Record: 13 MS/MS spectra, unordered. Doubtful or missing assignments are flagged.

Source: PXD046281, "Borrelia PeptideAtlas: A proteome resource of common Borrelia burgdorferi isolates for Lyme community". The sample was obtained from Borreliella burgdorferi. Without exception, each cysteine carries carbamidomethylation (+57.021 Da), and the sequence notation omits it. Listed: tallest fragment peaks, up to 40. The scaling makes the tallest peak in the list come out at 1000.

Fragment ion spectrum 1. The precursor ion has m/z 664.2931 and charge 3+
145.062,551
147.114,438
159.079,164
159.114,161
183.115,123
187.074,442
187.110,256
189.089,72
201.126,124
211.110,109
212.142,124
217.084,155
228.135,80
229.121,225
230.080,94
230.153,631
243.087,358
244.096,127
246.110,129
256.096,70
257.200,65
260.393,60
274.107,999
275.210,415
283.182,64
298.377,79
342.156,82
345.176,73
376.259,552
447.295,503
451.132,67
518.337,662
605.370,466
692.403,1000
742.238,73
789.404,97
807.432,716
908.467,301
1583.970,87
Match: no peptide assigned

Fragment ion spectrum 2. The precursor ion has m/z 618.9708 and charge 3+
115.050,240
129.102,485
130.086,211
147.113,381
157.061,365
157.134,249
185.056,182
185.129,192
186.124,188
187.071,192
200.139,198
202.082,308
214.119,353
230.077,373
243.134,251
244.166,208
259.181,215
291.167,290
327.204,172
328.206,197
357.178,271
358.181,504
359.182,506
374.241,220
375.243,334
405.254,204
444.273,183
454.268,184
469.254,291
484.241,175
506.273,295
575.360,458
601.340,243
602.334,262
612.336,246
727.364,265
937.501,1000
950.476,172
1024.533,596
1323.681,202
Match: unassigned

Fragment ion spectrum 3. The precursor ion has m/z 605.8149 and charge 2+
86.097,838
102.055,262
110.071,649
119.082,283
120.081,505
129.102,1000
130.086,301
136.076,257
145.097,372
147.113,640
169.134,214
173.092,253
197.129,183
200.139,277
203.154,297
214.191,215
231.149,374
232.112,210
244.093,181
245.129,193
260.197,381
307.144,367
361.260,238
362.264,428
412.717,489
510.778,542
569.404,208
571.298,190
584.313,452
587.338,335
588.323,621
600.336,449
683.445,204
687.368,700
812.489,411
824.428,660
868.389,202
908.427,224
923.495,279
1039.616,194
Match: (ac)-FPVHSPNEIK selected as M+1
ID confidence: fairly confident, 90%
PTMs: acetylation on the N-terminus; Molecular formula: C56H84N14O16; Theoretical neutral mass: 1208.6190 Da
Fragment matches: 86.097 -> imm L/I | 102.055 -> imm E | 110.071 -> imm H | 120.081 -> imm F | 129.102 -> y1-H2O | 130.086 -> y1-NH3 | 147.113 -> y1 | 169.134 -> PV-CO internal | 197.129 -> PV internal | 244.093 -> NE internal | 260.197 -> y2 | 412.717 -> y7++ | 510.778 -> y9++ | 600.336 -> y5 | 687.368 -> y6 | 824.428 -> y7 | 923.495 -> y8

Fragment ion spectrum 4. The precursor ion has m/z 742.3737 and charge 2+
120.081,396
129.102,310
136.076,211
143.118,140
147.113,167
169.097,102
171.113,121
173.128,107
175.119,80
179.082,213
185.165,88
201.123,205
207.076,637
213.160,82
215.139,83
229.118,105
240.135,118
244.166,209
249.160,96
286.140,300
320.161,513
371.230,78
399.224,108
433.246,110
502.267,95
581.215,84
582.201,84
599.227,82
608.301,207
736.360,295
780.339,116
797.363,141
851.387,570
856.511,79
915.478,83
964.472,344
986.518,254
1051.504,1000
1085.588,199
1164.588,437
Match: (ac)-YILSIDQGTTSSR selected as M+1
ID confidence: fairly confident, 90%
PTMs: acetylation on the N-terminus; Molecular formula: C63H103N17O24; Theoretical neutral mass: 1481.7362 Da
Fragment matches: 136.076 -> imm Y | 175.119 -> y1 | 608.301 -> y6 | 736.360 -> y7 | 851.387 -> y8 | 964.472 -> y9 | 1051.504 -> y10 | 1164.588 -> y11

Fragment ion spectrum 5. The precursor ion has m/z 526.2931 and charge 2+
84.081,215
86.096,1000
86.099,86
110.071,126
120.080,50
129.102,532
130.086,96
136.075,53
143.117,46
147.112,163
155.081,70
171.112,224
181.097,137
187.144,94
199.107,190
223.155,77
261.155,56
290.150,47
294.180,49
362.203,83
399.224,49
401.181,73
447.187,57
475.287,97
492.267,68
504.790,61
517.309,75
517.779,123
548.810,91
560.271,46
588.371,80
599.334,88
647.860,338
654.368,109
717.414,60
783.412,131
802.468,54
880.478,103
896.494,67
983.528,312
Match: not identified

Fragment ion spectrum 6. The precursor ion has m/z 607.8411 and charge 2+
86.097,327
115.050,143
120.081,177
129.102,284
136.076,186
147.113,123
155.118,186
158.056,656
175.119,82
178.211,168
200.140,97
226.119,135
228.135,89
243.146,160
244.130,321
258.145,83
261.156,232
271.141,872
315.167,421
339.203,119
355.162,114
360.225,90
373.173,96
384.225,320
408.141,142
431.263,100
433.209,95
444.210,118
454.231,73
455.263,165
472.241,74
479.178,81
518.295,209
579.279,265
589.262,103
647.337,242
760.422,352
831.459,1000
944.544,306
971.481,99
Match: (ac)-N(deam)LIALESAVNK
ID confidence: fairly confident, 90%
PTMs: acetylation on the N-terminus and deamidation on N1; Molecular formula: C53H91N13O19; Theoretical neutral mass: 1213.6554 Da; Error: +10.1 ppm
Fragment matches: 86.097 -> imm L/I | 129.102 -> y1-H2O | 147.113 -> y1 | 243.146 -> y2-H2O | 244.130 -> y2-NH3 | 258.145 -> SAV internal | 261.156 -> y2 | 315.167 -> y6-H2O++ | 360.225 -> y3 | 431.263 -> y4 | 518.295 -> y5 | 647.337 -> y6 | 760.422 -> y7 | 831.459 -> y8 | 944.544 -> y9

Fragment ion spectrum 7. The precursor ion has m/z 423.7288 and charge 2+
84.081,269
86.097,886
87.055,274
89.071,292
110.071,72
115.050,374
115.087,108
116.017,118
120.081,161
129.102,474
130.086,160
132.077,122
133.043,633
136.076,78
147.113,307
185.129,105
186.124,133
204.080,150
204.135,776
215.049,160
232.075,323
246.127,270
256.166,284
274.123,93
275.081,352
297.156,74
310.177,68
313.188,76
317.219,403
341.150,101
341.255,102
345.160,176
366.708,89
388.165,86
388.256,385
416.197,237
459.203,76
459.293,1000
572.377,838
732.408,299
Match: (ac)-ACIAAIGK selected as M+1
ID confidence: fairly confident, 90%
PTMs: acetylation on the N-terminus; Molecular formula: C36H64N10O11S; Theoretical neutral mass: 844.4477 Da
Fragment matches: 84.081 -> imm K-NH3 | 86.097 -> imm L/I | 129.102 -> y1-H2O | 130.086 -> y1-NH3 | 133.043 -> imm C(cam) | 147.113 -> y1 | 185.129 -> IA internal | 186.124 -> y2-H2O | 204.135 -> y2 | 246.127 -> CI-CO internal | 256.166 -> IAA internal | 274.123 -> CI internal | 313.188 -> AAIG internal | 317.219 -> y3 | 345.160 -> CIA internal | 366.708 -> y7++ | 388.256 -> y4 | 416.197 -> CIAA internal | 459.293 -> y5 | 572.377 -> y6 | 732.408 -> y7

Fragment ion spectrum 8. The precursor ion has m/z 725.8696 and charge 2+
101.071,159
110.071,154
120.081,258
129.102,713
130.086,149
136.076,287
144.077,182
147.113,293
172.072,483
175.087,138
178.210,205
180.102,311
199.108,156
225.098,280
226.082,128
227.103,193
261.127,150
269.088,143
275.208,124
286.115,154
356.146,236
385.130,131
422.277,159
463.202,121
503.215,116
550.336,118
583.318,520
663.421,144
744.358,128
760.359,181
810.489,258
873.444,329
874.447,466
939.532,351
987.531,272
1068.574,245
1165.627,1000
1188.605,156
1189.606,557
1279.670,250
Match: (ac)-QN(deam)PEEFLQFKK
ID confidence: tentative, 40%
Next best: (ac)-QNPEEFLQFKK selected as M+1 - doubtful, 35%; (ac)-Q(deam)NPEEFLQFKK - doubtful, 15%
The extra dalton could be deamidation or an isotope peak.
Fragment matches (top candidate): 101.071 -> imm Q | 120.081 -> imm F | 129.102 -> y1-H2O | 130.086 -> y1-NH3 | 147.113 -> y1 | 275.208 -> y2 | 356.146 -> PEE internal | 422.277 -> y3 | 503.215 -> PEEF internal | 550.336 -> y4 | 583.318 -> y9++ | 663.421 -> y5 | 744.358 -> PEEFLQ internal | 810.489 -> y6 | 939.532 -> y7 | 1068.574 -> y8 | 1165.627 -> y9

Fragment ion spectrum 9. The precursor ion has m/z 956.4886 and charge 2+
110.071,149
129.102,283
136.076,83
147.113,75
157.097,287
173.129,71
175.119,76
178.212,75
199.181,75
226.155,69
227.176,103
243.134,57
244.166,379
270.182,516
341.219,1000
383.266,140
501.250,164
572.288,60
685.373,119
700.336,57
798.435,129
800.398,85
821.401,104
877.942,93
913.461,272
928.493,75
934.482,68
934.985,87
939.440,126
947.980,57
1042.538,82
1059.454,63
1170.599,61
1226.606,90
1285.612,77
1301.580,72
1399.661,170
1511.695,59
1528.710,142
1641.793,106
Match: (ac)-IILENDQNKDLACPPK selected as M+2
ID confidence: confident, 99%
PTMs: acetylation on the N-terminus; Molecular formula: C82H136N22O28S; Theoretical neutral mass: 1908.9615 Da
Fragment matches: 129.102 -> y1-H2O | 147.113 -> y1 | 199.181 -> IL-CO internal | 226.155 -> y2-H2O | 227.176 -> IL internal | 243.134 -> LE internal | 244.166 -> y2 | 341.219 -> y3 | 501.250 -> y4 | 572.288 -> y5 | 685.373 -> y6 | 700.336 -> y12++ | 800.398 -> y7 | 821.401 -> y14++ | 877.942 -> y15++ | 928.493 -> y8 | 1042.538 -> y9 | 1170.599 -> y10 | 1285.612 -> y11 | 1399.661 -> y12 | 1511.695 -> y13-NH3 | 1528.710 -> y13 | 1641.793 -> y14

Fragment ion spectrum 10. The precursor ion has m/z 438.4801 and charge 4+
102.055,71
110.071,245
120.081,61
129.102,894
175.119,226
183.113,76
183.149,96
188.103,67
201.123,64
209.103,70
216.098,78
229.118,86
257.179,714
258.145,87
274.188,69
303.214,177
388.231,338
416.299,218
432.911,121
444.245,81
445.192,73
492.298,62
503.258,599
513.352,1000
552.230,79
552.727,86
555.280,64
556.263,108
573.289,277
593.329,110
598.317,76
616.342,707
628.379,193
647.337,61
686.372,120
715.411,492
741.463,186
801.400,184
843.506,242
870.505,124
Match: no peptide assigned

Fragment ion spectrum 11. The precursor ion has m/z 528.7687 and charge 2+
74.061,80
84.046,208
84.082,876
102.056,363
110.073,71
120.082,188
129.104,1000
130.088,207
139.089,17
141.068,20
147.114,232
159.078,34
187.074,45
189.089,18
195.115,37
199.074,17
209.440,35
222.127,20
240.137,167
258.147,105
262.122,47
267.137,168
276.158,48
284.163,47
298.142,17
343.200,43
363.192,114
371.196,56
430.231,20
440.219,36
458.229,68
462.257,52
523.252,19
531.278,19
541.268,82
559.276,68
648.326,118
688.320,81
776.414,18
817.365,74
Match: none found

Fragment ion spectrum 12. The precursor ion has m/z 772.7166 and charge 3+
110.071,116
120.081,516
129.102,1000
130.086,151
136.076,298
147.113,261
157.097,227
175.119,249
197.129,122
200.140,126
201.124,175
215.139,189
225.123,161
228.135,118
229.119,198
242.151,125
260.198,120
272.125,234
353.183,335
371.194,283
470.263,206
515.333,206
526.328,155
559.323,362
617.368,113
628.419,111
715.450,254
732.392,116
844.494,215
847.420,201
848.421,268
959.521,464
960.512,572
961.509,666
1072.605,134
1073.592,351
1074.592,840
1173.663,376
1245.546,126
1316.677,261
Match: no confident match

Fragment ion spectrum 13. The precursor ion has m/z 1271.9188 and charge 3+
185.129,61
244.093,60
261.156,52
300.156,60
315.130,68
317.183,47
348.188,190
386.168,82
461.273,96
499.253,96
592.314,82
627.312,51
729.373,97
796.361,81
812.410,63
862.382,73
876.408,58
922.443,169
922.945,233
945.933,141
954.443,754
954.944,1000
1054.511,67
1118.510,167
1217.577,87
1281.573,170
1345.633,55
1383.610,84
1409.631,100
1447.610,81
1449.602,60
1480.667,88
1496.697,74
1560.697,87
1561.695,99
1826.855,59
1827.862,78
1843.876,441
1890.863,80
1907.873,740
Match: not identified